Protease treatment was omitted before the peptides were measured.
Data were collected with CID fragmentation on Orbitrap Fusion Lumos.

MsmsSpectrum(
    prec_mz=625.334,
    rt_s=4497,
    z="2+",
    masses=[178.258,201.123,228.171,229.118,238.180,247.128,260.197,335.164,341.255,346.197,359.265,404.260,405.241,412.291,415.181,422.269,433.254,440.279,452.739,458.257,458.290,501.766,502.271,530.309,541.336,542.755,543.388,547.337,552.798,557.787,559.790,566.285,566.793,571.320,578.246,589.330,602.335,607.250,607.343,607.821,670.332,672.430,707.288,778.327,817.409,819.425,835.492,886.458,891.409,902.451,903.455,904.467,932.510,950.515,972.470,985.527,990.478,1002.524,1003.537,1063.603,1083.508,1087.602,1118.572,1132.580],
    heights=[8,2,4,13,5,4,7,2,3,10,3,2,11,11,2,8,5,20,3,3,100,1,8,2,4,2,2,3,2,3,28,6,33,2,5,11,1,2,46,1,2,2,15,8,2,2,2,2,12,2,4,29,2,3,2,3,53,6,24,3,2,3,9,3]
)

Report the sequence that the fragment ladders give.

With m/z 625.334 and charge 2+, the precursor has a neutral mass of 1248.653 Da.

y ions, from the C-terminus, starting at water plus a proton (19.018):
y2 260.197: +241.179 = tentatively K + L/I, order unknown
y3 359.265: +99.068 = V
y5 543.388: +184.123 = tentatively A + L/I, order unknown
y6 672.430: +129.042 = E
y7 835.492: +163.062 = Y
y8 950.515: +115.023 = D
y9 1063.603: +113.088 = L/I
Mass difference, last y ion to MH+: 186.06 = tentatively A + D, or E + G, order unknown

b ladder, read from the N-terminal end, beginning with a proton (1.007):
b(n) 415.181: +414.174 = a gap (residues unknown)
b(n) 578.246: +163.065 = Y
b(n) 707.288: +129.042 = E
b(n) 778.327: +71.039 = A
b(n) 891.409: +113.082 = L/I
b(n) 990.478: +99.069 = V
b(n) 1118.572: +128.094 = K
From the end of the b ladder to the whole peptide (MH+, less water): 113.08 = L/I

Combined: (186.06 Da)LDYEALVKL. These steps give only the mass of each gap. Leu and Ile weigh the same, so both are written L.

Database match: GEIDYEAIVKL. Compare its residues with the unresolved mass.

186.06 Da is GE, whose residues add up to 186.064.
Its calculated mass is 1248.660 Da, and the precursor gives 1248.653.

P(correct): 0.99
Fragment ions:
y2: 260.197
y3: 359.265
y5: 543.388
y6: 672.430
y7: 835.492
y8: 950.515
y9: 1063.603
b4: 415.181
b5: 578.246
b6: 707.288
b7: 778.327
b8: 891.409
b9: 990.478
b10: 1118.572
b10 2+: 559.790
y3-H2O: 341.255
y8-H2O: 932.510
b9-H2O: 972.470
internal-AIVK: 412.291